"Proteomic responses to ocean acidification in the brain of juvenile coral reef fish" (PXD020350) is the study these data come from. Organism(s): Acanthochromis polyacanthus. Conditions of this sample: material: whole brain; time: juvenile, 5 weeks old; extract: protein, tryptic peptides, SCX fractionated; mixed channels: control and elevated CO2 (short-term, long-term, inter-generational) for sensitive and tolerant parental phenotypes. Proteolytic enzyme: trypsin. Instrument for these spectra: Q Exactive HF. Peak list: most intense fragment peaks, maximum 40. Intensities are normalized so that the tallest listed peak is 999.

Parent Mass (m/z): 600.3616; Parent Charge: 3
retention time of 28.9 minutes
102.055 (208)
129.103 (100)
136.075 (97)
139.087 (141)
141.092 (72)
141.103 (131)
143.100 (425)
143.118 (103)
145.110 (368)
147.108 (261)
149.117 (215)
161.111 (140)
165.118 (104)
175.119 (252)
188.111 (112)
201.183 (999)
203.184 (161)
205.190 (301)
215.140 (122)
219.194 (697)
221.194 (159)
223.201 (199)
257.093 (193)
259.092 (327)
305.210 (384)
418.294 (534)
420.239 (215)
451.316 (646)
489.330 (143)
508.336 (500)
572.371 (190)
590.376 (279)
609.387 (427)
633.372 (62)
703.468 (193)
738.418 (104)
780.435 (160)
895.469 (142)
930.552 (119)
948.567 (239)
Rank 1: (itraq8)-IATLTSGLETGK(itraq8)
Probability correct: 99%
Error: -1.8 ppm | Backbone bonds with an ion: 9 of 11 | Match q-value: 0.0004 | Neutral mass: 1798.063 Da | Residues whose order the peaks leave open: T5-G7
Fragment ions: 451.316 = y1, 508.336 = y2, 609.387 = y3, 738.418 = y4, 418.294 = b1, 489.330 = b2, 590.376 = b3, 703.468 = b4, 948.567 = b7, 572.371 = b3-H2O, 930.552 = b7-H2O, 102.055 = imm E, 305.210 = intact tag